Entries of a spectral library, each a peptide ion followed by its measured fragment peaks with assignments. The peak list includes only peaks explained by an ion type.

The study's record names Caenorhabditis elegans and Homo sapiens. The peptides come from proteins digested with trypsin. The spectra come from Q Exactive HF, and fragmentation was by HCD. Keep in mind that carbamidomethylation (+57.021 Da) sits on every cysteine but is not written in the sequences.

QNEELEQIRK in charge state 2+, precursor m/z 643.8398
101.072	41	a1
102.055	37	Imm-E
129.102	61	y1-H2O
130.087	32	y1-NH3
147.113	78	y1
225.100	28	b2-H2O
226.082	47	b2-NH3
303.213	29	y2
355.125	37	b3-NH3
484.168	26	b4-NH3
544.362	36	y4
570.786	49	b9(2+)
634.835	100	parent-H2O(2+)
635.328	71	parent-NH3(2+)
673.401	56	y5
915.533	35	y7
1044.578	36	y8
ID confidence: confident, 99%

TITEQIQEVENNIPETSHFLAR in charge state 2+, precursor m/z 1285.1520
187.144	9	a2
215.139	10	b2
231.097	10	TE internal
242.150	5	QI internal
246.156	6	y2
258.108	8	EQ internal
298.176	4	b3-H2O
316.187	7	b3
359.156	24	TEQ internal
359.237	8	y3
371.192	4	EQI internal
427.219	9	b4-H2O
445.230	6	b4
454.232	4	NIPE internal
472.241	7	ITEQ internal
506.309	8	y4
555.278	13	b5-H2O
573.288	14	b5
643.369	7	y5
668.363	9	b6-H2O
686.374	9	b6
730.402	8	y6
831.449	11	y7
925.464	5	b8-H2O
943.476	7	b8
1040.520	5	y9-NH3
1057.543	100	y9
1170.627	12	y10
1398.712	18	y12
1510.735	6	y13-NH3
1527.758	30	y13
1626.824	18	y14
1738.845	4	b15
1755.871	15	y15
1866.905	11	y16-NH3
1883.933	17	y16
1997.013	8	y17
ID confidence: confident, 99%

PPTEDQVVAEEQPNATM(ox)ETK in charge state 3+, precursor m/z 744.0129
173.092	13	AT internal
201.087	34	AE internal
212.103	19	PN internal
240.098	27	EQ-H2O internal
248.161	13	y2
258.108	12	EQ internal
425.202	15	b4
454.213	32	y8(2+)
524.241	14	y4
540.231	26	b5
625.287	21	y5
668.289	47	b6
696.325	17	y6
739.364	20	a7
767.358	100	b7
810.372	17	y7
843.421	58	y8-CH4SO
866.427	70	b8
907.420	86	y8
937.462	33	b9
1066.512	29	b10
ID confidence: confident, 99%

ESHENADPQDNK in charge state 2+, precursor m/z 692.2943
110.072	42	Imm-H
129.103	48	y1-H2O
130.087	11	y1-NH3
147.113	23	y1
225.099	8	SH internal
226.119	27	PQ internal
244.129	11	y2-NH3
261.156	45	y2
267.109	15	HE internal
336.130	38	b3-H2O
341.146	24	DPQ internal
354.141	30	b3
376.184	22	y3
455.189	13	a4
456.171	7	DPQD internal
465.174	16	b4-H2O
483.184	17	b4
579.215	9	b5-H2O
584.261	32	y10(2+)
597.229	8	b5
601.295	100	y5
650.254	10	b6-H2O
668.265	9	b6
683.288	12	parent-H2O(2+)
716.323	7	y6
765.281	29	b7-H2O
783.293	37	b7
901.403	15	y8
1030.444	12	y9
ID confidence: confident, 99%